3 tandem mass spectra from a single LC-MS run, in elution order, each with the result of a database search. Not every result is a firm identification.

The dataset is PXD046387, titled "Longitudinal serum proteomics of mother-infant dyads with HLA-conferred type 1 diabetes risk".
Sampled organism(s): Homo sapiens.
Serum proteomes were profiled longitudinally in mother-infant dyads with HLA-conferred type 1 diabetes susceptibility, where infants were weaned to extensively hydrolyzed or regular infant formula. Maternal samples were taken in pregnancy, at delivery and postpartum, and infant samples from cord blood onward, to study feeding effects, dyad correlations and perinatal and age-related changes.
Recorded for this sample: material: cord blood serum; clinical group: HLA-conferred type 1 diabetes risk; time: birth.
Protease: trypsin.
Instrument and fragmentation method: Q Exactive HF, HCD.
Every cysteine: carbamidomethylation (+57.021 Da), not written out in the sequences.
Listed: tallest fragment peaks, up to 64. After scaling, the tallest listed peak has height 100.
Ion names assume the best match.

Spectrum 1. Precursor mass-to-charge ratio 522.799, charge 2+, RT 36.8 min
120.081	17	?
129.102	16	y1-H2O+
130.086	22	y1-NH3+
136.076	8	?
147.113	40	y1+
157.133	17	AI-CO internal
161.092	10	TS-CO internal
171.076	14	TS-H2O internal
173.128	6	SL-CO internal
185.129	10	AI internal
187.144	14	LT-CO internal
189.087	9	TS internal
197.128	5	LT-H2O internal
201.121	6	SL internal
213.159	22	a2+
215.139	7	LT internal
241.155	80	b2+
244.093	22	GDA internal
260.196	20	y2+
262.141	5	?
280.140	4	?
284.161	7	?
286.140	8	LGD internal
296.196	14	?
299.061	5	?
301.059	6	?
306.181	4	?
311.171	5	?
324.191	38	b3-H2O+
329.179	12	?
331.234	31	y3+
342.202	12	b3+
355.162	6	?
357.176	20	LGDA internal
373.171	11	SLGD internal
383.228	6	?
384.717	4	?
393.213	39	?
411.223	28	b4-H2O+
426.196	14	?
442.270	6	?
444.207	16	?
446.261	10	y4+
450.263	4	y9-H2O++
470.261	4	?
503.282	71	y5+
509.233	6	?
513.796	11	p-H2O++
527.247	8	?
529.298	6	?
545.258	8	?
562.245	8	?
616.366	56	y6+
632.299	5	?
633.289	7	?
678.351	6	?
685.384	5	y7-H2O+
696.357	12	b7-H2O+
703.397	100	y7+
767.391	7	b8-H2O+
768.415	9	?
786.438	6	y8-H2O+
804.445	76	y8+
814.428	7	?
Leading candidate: [Formyl]-VLTSLGDAIK
Posterior probability: 85%
Protein: Hemoglobin subunit gamma-2 (HBG2, P69892); Measured neutral mass: 1043.583 Da; Residues whose order the peaks leave open: V1-L2

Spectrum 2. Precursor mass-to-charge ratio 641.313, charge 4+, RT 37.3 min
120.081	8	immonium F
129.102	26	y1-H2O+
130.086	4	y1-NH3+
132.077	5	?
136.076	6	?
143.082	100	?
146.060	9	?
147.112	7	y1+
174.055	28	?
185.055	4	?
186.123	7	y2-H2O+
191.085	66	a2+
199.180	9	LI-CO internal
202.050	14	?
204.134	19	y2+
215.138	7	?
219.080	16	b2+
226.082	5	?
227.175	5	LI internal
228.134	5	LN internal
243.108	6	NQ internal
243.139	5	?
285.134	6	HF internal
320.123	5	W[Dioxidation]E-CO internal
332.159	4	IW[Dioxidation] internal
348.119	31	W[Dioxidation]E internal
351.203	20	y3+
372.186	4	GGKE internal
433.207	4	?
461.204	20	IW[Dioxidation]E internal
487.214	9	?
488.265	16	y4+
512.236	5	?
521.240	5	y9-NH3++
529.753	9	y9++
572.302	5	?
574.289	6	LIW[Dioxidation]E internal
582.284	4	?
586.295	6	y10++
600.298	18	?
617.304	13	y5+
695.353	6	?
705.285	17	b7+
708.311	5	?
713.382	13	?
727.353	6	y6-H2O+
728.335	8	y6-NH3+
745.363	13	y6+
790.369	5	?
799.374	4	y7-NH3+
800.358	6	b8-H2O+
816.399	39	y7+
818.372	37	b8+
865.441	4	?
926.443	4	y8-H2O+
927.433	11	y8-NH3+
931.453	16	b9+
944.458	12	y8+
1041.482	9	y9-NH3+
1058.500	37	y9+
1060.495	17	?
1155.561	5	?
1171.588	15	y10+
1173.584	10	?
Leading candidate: SMGGKEDLIW[Dioxidation]ELLNQAQEHFGK
Posterior probability: 85%
Protein: Serotransferrin (TF, P02787); Measured neutral mass: 2561.223 Da; Residues whose order the peaks leave open: S1-M2, G3-D7, W10-L12

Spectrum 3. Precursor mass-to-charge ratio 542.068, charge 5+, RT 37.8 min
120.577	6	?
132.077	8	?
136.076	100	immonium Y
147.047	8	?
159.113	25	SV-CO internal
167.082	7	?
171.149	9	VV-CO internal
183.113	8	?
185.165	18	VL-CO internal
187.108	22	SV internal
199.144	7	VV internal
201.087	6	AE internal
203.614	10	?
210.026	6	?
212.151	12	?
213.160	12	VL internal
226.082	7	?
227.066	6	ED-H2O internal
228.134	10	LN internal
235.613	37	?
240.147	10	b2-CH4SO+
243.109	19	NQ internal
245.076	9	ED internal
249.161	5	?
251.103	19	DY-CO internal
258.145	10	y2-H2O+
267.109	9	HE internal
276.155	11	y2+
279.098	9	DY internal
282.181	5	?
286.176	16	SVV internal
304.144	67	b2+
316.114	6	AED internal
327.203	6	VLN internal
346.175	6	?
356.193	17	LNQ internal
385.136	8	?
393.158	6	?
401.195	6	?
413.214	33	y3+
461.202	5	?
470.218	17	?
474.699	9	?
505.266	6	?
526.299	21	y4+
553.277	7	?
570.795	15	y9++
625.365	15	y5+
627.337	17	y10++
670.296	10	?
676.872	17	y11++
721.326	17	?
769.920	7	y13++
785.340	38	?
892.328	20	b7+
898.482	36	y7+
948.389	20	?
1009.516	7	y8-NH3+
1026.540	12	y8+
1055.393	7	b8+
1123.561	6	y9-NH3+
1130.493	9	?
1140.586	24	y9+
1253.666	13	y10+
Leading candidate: RM[Oxidation]P[Oxidation]CAEDYLSVVLNQLCVLHEK
Posterior probability: 65%
Measured neutral mass: 2705.304 Da